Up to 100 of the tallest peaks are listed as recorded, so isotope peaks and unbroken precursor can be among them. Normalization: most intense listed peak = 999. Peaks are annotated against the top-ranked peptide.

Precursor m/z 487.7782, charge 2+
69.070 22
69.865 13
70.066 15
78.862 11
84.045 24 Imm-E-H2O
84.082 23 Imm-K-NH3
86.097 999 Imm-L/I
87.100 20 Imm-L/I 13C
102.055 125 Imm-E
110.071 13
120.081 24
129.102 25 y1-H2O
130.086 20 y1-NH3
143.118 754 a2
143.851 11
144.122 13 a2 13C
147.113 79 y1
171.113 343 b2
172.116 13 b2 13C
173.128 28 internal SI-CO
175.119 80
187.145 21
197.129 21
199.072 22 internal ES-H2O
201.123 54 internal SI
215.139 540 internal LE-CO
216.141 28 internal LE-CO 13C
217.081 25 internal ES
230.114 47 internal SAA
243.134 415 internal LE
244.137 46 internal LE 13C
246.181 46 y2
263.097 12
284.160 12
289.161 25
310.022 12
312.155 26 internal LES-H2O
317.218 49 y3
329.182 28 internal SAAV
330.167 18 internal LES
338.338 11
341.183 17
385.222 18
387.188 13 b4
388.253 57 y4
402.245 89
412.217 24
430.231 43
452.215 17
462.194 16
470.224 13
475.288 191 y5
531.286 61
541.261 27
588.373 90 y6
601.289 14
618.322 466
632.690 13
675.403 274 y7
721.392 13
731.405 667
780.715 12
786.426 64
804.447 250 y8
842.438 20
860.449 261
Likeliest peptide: GLESISAAVK
Posterior probability: 0.99
Molecular formula: C42H75N11O15; Monoisotopic mass: 973.5444 Da; Mass error: -2.6 ppm; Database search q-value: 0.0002; Protein: Acetyltransferase component of pyruvate dehydrogenase complex (SMACR_09047, A0A8S8ZK53); Protein positions: 342-351; Taxon: Sordaria macrospora; Residues whose order the peaks leave open: G1-L2

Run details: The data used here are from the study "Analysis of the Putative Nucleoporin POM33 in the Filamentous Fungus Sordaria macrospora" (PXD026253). The sample material stems from Sordaria macrospora. Sample details: material: mycelium; medium: biomalt maize medium (BMM), liquid; time: 3 days growth; extract: anti-TagRFP-T pulldown, in-gel tryptic digest. Cleaved with trypsin. The mass spectrometer used for acquisition was Q Exactive HF. Processing: isotope clusters collapsed and converted to charge 1; other peaks left as measured.